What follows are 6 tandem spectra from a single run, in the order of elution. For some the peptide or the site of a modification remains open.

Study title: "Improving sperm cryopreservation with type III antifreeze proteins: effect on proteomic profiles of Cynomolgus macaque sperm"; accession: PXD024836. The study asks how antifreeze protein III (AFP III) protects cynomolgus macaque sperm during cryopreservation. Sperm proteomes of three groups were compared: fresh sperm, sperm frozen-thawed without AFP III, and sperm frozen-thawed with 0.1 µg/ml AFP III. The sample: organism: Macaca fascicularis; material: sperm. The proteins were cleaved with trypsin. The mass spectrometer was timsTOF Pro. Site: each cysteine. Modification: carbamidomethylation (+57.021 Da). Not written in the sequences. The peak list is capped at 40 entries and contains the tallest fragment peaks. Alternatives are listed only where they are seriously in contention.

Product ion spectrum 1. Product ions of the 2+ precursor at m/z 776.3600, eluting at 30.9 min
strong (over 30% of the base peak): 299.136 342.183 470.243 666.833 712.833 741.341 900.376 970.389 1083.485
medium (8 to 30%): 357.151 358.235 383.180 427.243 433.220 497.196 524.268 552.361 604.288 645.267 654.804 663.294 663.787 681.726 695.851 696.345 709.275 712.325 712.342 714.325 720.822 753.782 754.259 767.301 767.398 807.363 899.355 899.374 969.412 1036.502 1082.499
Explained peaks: -
Potential peptides: unassigned
Precursor neutral mass: 1550.705 Da

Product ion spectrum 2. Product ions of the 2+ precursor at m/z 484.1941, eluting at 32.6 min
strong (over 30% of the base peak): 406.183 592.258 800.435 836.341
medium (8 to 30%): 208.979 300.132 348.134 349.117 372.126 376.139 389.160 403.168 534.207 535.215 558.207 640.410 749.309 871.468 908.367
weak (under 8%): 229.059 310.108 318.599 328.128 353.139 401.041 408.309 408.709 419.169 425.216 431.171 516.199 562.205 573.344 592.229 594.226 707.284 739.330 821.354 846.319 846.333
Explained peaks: 406.183: y3 +CAR | 592.258: y4 +W | 739.330: y5 +F | 836.341: y6 +D[Dehydrated] | 229.059: b2 +MD[Dehydrated] | 562.205: b4 +FW | 389.160: y3-NH3 | 348.134: a3
Potential peptides:
1. MD[Dehydrated]FWCAR (confidence 90%)
Modifications: dehydration on D2 | Precursor error: -10.7 ppm | Precursor neutral mass: 966.374 Da

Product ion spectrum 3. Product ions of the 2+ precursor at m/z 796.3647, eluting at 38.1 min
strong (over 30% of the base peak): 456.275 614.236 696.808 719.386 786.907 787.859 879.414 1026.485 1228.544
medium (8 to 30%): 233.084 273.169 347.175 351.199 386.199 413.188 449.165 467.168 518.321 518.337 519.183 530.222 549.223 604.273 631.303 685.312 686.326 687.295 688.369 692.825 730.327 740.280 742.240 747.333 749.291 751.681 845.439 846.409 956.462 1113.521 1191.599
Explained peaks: 719.386: y7 | 879.414: y8 +C | 1026.485: y9 +F | 1113.521: y10 +S | 1228.544: y11 +D | 351.199: y7-H2O++ | 687.295: y12-H2O++ | 787.859: precursor-NH3++
Potential peptides:
1. VTYDSFCSN[Deamidated]GVTLK (confidence 50%)
Precursor neutral mass: 1590.715 Da

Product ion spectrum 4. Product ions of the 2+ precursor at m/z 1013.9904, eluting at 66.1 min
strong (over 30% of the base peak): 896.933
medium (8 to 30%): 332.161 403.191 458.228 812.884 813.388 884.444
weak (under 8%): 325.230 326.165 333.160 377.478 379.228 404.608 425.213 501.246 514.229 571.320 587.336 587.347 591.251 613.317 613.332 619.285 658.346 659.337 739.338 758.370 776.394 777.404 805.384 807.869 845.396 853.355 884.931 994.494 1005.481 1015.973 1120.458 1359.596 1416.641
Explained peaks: 458.228: y4 | 571.320: y5 +L | 658.346: y6 +S | 812.884: y14++ | 896.933: y16++ +PA | 332.161: b3 +SFP | 403.191: b4 +A | 613.332: b6 +PL | 776.394: b7 +Y | 758.370: b7-H2O | 845.396: b8-H2O | 1005.481: precursor-NH3++ | 379.228: internal PAPL | 813.388: y14++ M+1
Potential peptides:
1. SFPAPLYSDDYLSLEGPR (confidence 90%)
Modifications: none | Precursor error: -1.0 ppm | Precursor neutral mass: 2025.966 Da

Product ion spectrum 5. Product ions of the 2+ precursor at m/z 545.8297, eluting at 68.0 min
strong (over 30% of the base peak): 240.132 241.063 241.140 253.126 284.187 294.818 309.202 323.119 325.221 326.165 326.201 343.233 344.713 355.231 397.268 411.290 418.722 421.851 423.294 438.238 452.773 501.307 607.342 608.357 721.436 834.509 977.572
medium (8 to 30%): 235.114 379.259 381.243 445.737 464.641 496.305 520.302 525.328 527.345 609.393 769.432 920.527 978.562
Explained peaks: 834.509: y7 | 608.357: b6 | 721.436: b7 +L
Potential peptides:
1. GVVHKSLPPR picked at isotope +1 (confidence 45%)
Precursor neutral mass: 1089.645 Da (M+1 peak)

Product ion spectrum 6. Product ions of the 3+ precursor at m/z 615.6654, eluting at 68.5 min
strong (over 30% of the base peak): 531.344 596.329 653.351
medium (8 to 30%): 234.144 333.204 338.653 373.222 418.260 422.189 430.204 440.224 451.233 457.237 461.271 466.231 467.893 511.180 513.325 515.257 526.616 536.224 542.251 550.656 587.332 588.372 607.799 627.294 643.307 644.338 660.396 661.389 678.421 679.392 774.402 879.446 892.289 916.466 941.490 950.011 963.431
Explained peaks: 234.144: y2 +SK | 418.260: y4 +IA | 531.344: y5 +I | 678.421: y6 +F | 596.329: y11++ | 653.351: y12++ +N | 513.325: y5-H2O | 660.396: y6-H2O | 661.389: y6-NH3 | 587.332: y11-H2O++ | 644.338: y12-H2O++ | 461.271: internal SLFI
Potential peptides:
1. TLTQ[Ammonia-loss]LNPESSLFIIASK (confidence 30%)
2. TLTQLN[Ammonia-loss]PESSLFIIASK (confidence 10%)
Precursor neutral mass: 1843.974 Da